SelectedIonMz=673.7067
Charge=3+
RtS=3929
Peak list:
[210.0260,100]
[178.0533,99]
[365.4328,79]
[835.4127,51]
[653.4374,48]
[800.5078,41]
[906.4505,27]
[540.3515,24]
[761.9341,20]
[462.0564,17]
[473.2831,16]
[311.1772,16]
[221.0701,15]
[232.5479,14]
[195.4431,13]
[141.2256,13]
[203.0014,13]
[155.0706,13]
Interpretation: KAGALVIFVVDASGSMALNR
Reliability: good, 90%
Mods: none
Calculated monoisotopic mass: 2018.0983 Da
Mass error: -0.0 ppm
Explained intensity: 34%
Bonds covered: 6 of 19
Order not shown by the fragments: K1-V6, V9-D11, S13-M16, A17-R20
Peak labels: 473.2831: y4, 835.4127: y8, 906.4505: y9 +A, 540.3515: b6, 653.4374: b7 +I, 800.5078: b8 +F

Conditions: The biological material was derived from Arabidopsis thaliana. Experimental condition: strain: Col-0; material: seedlings; time: 2 weeks old. The enzyme used for digestion was trypsin. Spectra from Q Exactive, fragmentation method HCD.